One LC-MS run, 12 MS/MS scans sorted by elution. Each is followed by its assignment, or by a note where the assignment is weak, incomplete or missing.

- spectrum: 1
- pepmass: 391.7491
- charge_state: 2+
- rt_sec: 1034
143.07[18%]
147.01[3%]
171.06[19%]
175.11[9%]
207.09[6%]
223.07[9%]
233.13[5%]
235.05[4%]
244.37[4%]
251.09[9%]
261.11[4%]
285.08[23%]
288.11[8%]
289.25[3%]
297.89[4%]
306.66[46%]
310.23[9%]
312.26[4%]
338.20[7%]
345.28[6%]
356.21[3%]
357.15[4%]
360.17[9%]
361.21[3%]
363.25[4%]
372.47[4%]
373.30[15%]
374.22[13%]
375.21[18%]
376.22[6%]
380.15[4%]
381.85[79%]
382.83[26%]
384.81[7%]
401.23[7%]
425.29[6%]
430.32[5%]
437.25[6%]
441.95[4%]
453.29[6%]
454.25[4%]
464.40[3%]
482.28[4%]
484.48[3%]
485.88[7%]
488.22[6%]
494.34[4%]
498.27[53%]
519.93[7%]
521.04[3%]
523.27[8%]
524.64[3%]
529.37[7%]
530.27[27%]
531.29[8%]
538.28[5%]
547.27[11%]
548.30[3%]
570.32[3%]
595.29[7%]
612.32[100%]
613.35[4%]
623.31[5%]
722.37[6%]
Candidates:
* AVNPLLR | high
Modified residues: none; Formula: C35H63N11O9; Error: +3.3 ppm; Matched intensity: 41%; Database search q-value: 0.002
Labelled peaks: 143.07 -> a2; 171.06 -> b2; 175.11 -> y1; 285.08 -> b3; 288.11 -> y2; 306.66 -> y5^2; 401.23 -> y3; 498.27 -> y4; 595.29 -> y5-NH3; 612.32 -> y5; 613.35 -> y5 iso1

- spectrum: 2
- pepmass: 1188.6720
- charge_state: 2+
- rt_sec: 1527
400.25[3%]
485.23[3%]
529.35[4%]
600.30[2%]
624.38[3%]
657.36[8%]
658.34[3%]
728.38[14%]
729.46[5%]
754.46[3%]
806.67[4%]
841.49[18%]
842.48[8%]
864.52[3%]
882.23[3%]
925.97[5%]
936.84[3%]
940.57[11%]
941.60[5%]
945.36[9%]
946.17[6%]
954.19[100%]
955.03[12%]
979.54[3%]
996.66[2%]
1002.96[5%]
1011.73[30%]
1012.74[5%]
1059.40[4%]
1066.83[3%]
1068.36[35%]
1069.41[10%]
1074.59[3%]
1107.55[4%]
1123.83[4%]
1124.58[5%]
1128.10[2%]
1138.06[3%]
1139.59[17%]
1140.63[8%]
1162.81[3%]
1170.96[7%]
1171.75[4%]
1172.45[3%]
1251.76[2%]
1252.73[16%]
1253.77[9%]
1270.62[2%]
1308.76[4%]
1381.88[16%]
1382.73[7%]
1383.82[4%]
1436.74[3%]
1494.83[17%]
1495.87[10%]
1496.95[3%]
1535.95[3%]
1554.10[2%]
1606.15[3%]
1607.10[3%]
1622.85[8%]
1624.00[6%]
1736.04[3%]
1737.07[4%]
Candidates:
* LQLN[+0.9840]GNLQLELAQVLAQERPK | fairly high
Modified residues: deamidation on N4; Formula: C104H178N30O33; Error: +5.1 ppm; Matched intensity: 75%
Labelled peaks: 400.25 -> y3; 529.35 -> y4; 624.38 -> b6-NH3; 657.36 -> y5; 658.34 -> y5 iso1; 728.38 -> y6; 729.46 -> y6 iso1; 754.46 -> b7; 841.49 -> y7; 842.48 -> y7 iso1; 864.52 -> b8-H2O; 940.57 -> y8; 941.60 -> y8 iso1; 954.19 -> y17^2; 1011.73 -> y18^2; 1068.36 -> y19^2; 1107.55 -> b10-NH3; 1124.58 -> b10; 1139.59 -> y10; 1140.63 -> y10 iso1; 1252.73 -> y11; 1253.77 -> y11 iso1; 1308.76 -> b12; 1381.88 -> y12; 1382.73 -> y12 iso1; 1436.74 -> b13; 1494.83 -> y13; 1495.87 -> y13 iso1; 1535.95 -> b14; 1622.85 -> y14; 1624.00 -> y14 iso1; 1736.04 -> y15; 1737.07 -> y15 iso1

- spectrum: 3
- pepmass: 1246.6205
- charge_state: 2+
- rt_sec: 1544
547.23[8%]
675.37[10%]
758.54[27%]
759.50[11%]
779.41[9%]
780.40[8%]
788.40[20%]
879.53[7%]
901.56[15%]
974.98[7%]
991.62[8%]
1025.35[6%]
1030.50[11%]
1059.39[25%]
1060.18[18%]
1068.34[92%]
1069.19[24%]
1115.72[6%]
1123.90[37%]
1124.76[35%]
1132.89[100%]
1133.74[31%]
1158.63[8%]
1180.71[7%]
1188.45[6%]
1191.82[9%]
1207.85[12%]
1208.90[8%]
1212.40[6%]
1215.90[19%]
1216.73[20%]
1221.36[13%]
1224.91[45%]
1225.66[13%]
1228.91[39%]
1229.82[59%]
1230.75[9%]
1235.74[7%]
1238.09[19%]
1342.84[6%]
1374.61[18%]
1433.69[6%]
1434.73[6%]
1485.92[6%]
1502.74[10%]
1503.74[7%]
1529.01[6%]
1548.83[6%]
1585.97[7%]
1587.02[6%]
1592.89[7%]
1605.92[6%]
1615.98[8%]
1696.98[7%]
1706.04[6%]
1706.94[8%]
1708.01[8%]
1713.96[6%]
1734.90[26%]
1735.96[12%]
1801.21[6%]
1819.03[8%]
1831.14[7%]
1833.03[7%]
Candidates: none found

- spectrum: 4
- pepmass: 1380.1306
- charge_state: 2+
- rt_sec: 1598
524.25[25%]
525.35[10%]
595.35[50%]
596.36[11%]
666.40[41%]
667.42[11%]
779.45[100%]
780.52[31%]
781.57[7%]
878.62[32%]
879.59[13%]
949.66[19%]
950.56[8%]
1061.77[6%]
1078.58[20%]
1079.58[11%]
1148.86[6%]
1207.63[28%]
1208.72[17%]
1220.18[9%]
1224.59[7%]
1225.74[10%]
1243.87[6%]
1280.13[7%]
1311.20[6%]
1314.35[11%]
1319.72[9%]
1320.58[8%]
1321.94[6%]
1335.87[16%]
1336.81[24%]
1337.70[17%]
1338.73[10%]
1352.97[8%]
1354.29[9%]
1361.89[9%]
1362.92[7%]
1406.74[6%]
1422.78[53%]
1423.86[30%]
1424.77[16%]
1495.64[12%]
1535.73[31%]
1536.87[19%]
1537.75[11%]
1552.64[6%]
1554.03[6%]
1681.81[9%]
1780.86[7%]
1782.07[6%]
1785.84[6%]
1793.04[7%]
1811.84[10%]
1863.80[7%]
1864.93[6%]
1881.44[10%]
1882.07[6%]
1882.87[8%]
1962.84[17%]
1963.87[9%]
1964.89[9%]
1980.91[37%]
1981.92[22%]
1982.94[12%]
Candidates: not identified

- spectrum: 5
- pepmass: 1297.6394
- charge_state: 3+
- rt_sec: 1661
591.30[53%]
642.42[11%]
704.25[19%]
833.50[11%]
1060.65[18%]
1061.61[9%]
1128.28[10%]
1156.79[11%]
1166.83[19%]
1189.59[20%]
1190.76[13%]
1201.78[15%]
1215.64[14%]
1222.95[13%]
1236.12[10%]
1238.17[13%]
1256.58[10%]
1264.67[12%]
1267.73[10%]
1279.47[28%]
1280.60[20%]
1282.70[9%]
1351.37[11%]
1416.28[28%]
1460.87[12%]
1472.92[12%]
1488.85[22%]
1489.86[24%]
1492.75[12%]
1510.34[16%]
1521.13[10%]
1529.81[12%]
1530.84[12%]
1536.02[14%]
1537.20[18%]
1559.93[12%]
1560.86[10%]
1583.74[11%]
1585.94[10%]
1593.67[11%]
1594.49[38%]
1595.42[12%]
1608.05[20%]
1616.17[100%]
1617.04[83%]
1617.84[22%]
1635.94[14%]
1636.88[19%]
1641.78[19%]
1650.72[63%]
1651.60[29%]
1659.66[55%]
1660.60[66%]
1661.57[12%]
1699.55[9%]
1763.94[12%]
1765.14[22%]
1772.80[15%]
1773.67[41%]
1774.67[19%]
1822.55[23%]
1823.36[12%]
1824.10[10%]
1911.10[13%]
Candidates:
* VFVGGLSPDTSEEQ[+0.9840]IKEYFGAFGEIENIELPMDTK | very low
* VFVGGLSPDTSEEQIKEYFGAFGEIEN[+0.9840]IELPMDTK | very low
Labelled peaks, assuming the first: 591.30 -> y5; 642.42 -> b7-H2O; 704.25 -> y6; 833.50 -> y7; 1060.65 -> y9 or b11; 1189.59 -> y10 or b12; 1222.95 -> y21^2; 1264.67 -> y34^3; 1416.28 -> y24^2 or b26^2; 1488.85 -> y13; 1489.86 -> y13 iso1; 1510.34 -> y26^2; 1529.81 -> b28^2; 1594.49 -> b29^2; 1616.17 -> y28^2; 1635.94 -> y14; 1641.78 -> b30-H2O^2; 1650.72 -> b30^2; 1659.66 -> y29^2; 1699.55 -> b31^2; 1763.94 -> y16; 1765.14 -> b32^2; 1773.67 -> y32^2; 1822.55 -> b33^2

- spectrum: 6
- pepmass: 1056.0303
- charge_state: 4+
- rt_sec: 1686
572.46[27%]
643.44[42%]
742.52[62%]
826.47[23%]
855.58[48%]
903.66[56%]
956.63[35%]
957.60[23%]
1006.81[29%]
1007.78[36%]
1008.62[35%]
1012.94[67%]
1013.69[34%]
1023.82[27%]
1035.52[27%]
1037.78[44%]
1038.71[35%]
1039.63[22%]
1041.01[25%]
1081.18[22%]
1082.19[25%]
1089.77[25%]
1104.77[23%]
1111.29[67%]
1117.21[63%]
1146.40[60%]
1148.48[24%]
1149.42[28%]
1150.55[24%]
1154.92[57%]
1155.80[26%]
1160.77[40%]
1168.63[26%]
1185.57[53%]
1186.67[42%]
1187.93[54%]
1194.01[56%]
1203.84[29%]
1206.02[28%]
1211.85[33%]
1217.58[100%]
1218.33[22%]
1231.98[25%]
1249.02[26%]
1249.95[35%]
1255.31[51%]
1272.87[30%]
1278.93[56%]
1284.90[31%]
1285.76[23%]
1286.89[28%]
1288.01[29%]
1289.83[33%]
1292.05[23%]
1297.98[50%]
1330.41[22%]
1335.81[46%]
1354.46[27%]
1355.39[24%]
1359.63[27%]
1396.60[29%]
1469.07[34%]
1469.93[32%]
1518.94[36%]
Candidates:
* AIQAYGMKPHDIFEANDLFEN[+0.9840]GNMTQVQTTLVALAGLAK | low
* AIQAYGMKPHDIFEAN[+0.9840]DLFENGNMTQVQTTLVALAGLAK | very low
* AIQ[+0.9840]AYGMKPHDIFEANDLFENGNMTQVQTTLVALAGLAK | very low
Labelled peaks, assuming the first: 572.46 -> y6; 643.44 -> y7; 742.52 -> y8; 855.58 -> y9; 903.66 -> b24^3; 956.63 -> y10; 957.60 -> y10 iso1; 1012.94 -> b27^3; 1146.40 -> b20^2; 1160.77 -> y22^2; 1168.63 -> y12-NH3; 1203.84 -> b21^2; 1218.33 -> y23^2; 1231.98 -> b22^2; 1278.93 -> b35^3; 1284.90 -> y13; 1285.76 -> y13 iso1; 1354.46 -> b24^2; 1396.60 -> b25-NH3^2 or b25-H2O^2; 1469.07 -> b26^2; 1518.94 -> b27^2

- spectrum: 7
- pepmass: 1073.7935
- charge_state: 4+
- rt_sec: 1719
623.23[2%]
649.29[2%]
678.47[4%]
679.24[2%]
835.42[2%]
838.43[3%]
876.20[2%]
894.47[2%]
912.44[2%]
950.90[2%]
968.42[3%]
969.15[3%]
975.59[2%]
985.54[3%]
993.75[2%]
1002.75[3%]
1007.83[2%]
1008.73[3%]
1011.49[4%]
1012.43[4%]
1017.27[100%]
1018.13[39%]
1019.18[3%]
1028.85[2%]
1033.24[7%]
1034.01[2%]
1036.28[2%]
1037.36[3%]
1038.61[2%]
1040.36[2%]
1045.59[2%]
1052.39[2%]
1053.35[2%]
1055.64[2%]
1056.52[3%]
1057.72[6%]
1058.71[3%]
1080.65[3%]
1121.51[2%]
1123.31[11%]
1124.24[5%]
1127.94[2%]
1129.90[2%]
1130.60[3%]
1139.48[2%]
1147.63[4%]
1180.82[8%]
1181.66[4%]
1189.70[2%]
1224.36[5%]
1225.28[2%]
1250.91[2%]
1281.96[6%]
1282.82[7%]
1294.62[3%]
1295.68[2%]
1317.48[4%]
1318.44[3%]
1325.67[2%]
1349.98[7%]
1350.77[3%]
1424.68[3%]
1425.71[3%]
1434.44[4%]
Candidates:
* GSTPEAAAQVVQWVSFADSDIVPPASTWVFPTLGIMHHNK via the M+1 peak | medium
Labelled peaks: 912.44 -> b10; 1011.49 -> b11; 1017.27 -> y18^2; 1123.31 -> y20^2; 1139.48 -> b12; 1147.63 -> y10; 1294.62 -> y11; 1295.68 -> y11 iso1; 1325.67 -> b13; 1424.68 -> b14; 1425.71 -> b14 iso1

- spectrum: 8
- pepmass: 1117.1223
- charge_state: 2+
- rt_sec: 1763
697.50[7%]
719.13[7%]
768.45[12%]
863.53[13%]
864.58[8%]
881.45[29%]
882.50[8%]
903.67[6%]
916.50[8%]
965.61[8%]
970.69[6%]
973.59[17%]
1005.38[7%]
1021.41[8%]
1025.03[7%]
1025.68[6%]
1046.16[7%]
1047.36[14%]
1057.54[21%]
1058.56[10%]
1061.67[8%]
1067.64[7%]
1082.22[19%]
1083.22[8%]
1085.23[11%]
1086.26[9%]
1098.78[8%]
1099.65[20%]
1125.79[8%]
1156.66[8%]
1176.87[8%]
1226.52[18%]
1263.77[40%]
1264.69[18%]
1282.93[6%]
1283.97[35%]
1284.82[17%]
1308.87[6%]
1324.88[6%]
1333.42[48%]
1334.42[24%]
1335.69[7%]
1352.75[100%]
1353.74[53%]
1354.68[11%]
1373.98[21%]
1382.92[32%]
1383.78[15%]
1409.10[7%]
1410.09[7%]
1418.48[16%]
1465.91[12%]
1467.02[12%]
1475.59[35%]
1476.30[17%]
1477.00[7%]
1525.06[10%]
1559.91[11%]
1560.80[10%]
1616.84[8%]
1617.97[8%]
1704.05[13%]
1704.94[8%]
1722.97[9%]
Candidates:
* ALGLGVEQLPVVFEDVVLHQA | fairly high
Modified residues: none; Formula: C103H165N25O30; Error: +6.5 ppm; Matched intensity: 32%; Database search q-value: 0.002
Labelled peaks: 768.45 -> b8; 863.53 -> b9-H2O; 881.45 -> b9; 882.50 -> b9 iso1; 1025.03 -> y19^2; 1057.54 -> y9; 1058.56 -> y9 iso1; 1156.66 -> y10; 1176.87 -> b12; 1335.69 -> y12-NH3; 1352.75 -> y12; 1353.74 -> y12 iso1; 1465.91 -> y13; 1467.02 -> y13 iso1; 1722.97 -> y15

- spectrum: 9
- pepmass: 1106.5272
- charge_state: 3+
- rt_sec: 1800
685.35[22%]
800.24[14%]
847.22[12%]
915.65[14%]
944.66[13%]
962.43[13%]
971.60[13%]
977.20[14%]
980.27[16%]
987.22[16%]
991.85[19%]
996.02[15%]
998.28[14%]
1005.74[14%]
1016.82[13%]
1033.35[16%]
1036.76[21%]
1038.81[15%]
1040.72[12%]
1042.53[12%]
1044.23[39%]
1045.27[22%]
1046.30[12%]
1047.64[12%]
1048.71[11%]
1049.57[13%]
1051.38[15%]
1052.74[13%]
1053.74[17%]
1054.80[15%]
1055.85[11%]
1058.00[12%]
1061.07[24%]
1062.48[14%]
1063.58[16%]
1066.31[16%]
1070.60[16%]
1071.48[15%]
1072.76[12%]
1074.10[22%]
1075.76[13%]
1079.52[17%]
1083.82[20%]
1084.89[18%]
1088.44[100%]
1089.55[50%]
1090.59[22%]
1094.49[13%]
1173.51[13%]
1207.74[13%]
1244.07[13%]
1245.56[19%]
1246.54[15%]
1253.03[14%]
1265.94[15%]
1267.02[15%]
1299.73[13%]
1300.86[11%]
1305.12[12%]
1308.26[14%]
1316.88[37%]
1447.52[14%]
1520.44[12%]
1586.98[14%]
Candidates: unknown

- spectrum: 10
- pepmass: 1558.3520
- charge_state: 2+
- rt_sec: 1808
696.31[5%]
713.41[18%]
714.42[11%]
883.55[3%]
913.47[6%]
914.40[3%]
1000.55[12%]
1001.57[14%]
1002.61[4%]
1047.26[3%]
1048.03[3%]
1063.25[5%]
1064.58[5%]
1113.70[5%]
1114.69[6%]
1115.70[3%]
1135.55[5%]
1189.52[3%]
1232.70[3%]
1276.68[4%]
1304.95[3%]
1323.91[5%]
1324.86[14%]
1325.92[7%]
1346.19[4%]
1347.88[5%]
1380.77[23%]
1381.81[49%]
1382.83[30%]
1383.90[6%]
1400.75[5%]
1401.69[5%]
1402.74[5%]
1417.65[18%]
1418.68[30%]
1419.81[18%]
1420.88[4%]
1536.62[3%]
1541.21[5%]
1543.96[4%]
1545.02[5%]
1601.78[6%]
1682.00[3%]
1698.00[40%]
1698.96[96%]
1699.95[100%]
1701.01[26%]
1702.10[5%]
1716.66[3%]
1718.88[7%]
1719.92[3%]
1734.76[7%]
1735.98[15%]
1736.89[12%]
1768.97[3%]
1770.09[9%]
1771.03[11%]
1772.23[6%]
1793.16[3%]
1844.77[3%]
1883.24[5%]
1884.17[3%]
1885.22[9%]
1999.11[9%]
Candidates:
* LVAAPLFELYDN[+0.9840]APGYGPIISSLPQLLSR | medium
* LVAAPLFELYDNAPGYGPIISSLPQ[+0.9840]LLSR | very low
Labelled peaks, assuming the first: 696.31 -> y6-NH3; 713.41 -> y6; 913.47 -> y8; 914.40 -> y8 iso1; 1000.55 -> y9; 1113.70 -> y10; 1232.70 -> b11; 1380.77 -> y13; 1400.75 -> b13-H2O; 1418.68 -> b13; 1419.81 -> b13 iso1; 1543.96 -> y14; 1698.00 -> y16; 1718.88 -> b16-NH3; 1719.92 -> b16-NH3 iso1; 1735.98 -> b16; 1736.89 -> b16 iso1; 1768.97 -> y17; 1999.11 -> y19

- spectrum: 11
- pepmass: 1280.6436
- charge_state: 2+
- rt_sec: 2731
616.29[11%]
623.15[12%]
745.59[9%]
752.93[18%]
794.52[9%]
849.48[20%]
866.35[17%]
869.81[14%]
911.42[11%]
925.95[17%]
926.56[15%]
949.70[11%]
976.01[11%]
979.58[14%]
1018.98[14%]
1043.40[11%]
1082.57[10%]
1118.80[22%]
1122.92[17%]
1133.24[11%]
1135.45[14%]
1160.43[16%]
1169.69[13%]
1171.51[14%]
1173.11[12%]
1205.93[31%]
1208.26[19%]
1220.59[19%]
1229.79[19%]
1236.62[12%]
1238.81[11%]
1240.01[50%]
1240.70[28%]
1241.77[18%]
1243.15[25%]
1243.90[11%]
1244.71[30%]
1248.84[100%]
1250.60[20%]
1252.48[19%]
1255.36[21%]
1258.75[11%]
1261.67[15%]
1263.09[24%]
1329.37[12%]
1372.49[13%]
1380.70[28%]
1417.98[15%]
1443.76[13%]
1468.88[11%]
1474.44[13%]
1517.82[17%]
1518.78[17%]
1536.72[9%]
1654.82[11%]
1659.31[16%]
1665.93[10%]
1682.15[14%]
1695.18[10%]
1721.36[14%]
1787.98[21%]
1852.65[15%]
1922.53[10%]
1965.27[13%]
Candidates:
* LIALLAN[+0.9840]GEFHSGEQLGETLGM[+15.9949]SR | medium
Labelled peaks: 849.48 -> y8-NH3; 866.35 -> y8; 925.95 -> y17^2; 979.58 -> y9; 1018.98 -> y19^2; 1043.40 -> b10; 1236.62 -> y11; 1250.60 -> b12-NH3; 1380.70 -> y13; 1517.82 -> y14; 1518.78 -> y14 iso1

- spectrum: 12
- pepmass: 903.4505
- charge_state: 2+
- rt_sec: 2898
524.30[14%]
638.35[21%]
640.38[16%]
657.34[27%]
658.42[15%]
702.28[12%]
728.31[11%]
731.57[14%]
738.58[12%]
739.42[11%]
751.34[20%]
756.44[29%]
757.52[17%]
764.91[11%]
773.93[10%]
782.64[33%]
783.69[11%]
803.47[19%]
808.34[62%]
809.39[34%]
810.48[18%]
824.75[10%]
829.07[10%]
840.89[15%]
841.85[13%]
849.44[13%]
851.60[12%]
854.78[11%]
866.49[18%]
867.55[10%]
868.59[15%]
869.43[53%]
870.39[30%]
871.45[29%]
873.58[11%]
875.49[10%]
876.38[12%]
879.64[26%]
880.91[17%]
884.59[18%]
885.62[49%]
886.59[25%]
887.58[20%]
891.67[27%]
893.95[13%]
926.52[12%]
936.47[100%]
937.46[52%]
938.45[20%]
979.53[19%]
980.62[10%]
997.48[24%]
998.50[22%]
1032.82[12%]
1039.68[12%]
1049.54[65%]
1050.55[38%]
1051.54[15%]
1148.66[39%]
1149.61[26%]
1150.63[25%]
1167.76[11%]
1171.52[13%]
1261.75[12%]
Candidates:
* TGDAAQIVIGAGINMAM[+15.9949]R via the M+1 peak | fairly high
Modified residues: oxidation on M17; Formula: C74H129N23O25S2; Matched intensity: 53%
Labelled peaks: 524.30 -> y4; 638.35 -> y5; 640.38 -> b7-NH3; 657.34 -> b7; 658.42 -> b7 iso1; 728.31 -> a8; 751.34 -> y6; 756.44 -> b8; 757.52 -> b8 iso1; 808.34 -> y7; 809.39 -> y7 iso1; 869.43 -> b9; 870.39 -> b9 iso1; 893.95 -> prec-H2O^2; 926.52 -> b10; 936.47 -> y9; 937.46 -> y9 iso1; 979.53 -> b11-H2O; 980.62 -> b11-H2O iso1; 997.48 -> b11; 1049.54 -> y10; 1050.55 -> y10 iso1; 1148.66 -> y11; 1167.76 -> b13; 1261.75 -> y12

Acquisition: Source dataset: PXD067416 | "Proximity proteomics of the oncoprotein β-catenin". Species of origin: Homo sapiens. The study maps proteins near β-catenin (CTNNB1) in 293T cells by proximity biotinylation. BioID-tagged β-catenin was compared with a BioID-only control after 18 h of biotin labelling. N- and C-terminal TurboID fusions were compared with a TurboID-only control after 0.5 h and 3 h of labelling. Digestion enzyme: trypsin. The mass spectrometer used was LTQ Orbitrap Velos, with CID as the fragmentation method. Expect fragment mass errors of up to 0.5 m/z.